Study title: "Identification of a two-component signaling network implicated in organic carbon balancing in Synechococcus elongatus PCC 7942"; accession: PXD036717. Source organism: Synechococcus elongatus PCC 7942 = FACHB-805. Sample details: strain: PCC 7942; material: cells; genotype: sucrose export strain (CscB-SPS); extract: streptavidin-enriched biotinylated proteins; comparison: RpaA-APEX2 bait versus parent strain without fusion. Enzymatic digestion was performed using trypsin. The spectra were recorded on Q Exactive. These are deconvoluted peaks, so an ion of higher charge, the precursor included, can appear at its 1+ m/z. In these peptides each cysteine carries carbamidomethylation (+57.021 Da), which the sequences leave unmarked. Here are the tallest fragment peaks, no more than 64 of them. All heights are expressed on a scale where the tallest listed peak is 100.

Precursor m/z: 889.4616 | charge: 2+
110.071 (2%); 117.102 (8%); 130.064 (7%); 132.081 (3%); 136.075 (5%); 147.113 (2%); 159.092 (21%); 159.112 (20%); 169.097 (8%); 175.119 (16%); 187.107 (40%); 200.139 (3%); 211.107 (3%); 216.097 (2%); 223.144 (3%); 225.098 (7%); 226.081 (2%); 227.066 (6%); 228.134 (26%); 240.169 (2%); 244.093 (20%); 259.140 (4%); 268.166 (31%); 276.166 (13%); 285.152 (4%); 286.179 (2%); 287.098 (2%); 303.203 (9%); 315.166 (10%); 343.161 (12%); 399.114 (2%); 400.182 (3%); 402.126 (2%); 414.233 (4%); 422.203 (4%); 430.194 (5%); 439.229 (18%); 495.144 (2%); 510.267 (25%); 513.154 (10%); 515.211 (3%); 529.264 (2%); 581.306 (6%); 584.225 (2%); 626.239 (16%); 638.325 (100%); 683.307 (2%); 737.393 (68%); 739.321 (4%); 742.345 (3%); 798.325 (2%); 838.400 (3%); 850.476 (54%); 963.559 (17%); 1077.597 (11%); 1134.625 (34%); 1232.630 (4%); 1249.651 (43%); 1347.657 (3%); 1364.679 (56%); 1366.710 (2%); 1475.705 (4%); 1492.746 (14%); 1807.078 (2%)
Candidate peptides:
1) VSVQDN[Deamidated]GNLLVGAAYTR - confident
Calculated mass: 1776.9006 Da; Precursor mass error: +4.5 ppm; Bonds covered: 15 of 16; Organism: Synechococcus elongatus; Measured neutral mass: 1776.909 Da; Order taken from the database: V1-S2
Peaks accounted for:
  638.33 y6
  737.39 y7
  1364.68 y13
  850.48 y8
  1249.65 y12
  187.11 b2
  1134.63 y11
  268.17 b3-H2O
  228.13 int(VQ)
  510.27 y4
  159.11 a2
  244.09 int(QD)
  439.23 y3
  963.56 y9
  175.12 y1
  1492.75 y14
  276.17 y2
  343.16 int(VQD)
  1077.60 y10
  315.17 int(SVQ)
  169.10 b2-H2O
  581.31 y5
  430.19 int(SVQD)
  136.08 imm. Y
  259.14 y2-NH3
  414.23 b4
  1232.63 y12-NH3
  422.20 y3-NH3
  1475.71 y14-NH3
  1347.66 y13-NH3
  400.18 int(N[Deamidated]GNL)
  200.14 int(VQ-CO)
  402.13 int(DN[Deamidated]GN)
  798.33 b8-NH3
  286.18 b3
  216.10 int(QD-CO)
  287.10 int(N[Deamidated]GN)
  529.26 b5